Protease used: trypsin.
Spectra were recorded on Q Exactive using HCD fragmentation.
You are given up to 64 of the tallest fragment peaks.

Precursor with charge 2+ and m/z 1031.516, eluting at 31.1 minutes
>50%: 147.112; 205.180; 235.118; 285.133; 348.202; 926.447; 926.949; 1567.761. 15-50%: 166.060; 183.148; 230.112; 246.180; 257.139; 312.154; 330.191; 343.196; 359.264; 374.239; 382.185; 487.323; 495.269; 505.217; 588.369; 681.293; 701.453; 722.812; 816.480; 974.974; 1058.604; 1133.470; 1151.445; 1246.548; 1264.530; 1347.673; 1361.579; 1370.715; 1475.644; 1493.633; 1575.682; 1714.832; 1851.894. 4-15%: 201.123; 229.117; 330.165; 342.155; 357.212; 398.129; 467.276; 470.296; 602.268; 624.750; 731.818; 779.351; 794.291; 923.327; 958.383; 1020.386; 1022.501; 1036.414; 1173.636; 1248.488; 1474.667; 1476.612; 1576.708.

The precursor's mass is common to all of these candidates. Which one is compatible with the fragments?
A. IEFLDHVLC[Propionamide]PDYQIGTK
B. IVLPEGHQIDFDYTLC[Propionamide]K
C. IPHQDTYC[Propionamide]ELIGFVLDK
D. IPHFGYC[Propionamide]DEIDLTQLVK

Option D. Matched b and y ions stand at 2 for A, 2 for B, 7 for C and 22 for D.

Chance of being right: 90%
Interpreted peaks: y1 = 147.112 | y2 = 246.180 | y3 = 359.264 | y4 = 487.323 | y5 = 588.369 | y6 = 701.453 | y7 = 816.480 | y9 = 1058.604 | y10 = 1173.636 | y11 = 1347.673 | y13 = 1567.761 | y14 = 1714.832 | y15 = 1851.894 | y15²⁺ = 926.447 | y16²⁺ = 974.974 | b3 = 348.202 | b4 = 495.269 | b9 = 1133.470 | b10 = 1246.548 | b11 = 1361.579 | b11²⁺ = 681.293 | b12 = 1474.667 | y4-NH3 = 470.296 | b3-H2O = 330.191 | b13-H2O²⁺ = 779.351 | a2 = 183.148 | a4 = 467.276 | parent-H2O²⁺ = 1022.501 | int. ID-CO = 201.123 | int. ID = 229.117 | int. TQ = 230.112 | int. PH = 235.118 | int. HF-CO = 257.139 | int. HF = 285.133 | int. DLT-H2O = 312.154 | int. DLT = 330.165 | int. HFG = 342.155 | int. LTQ = 343.196 | int. PHF = 382.185 | int. HFGY = 505.217 | int. PHFGY = 602.268 | y15²⁺ M+1 = 926.949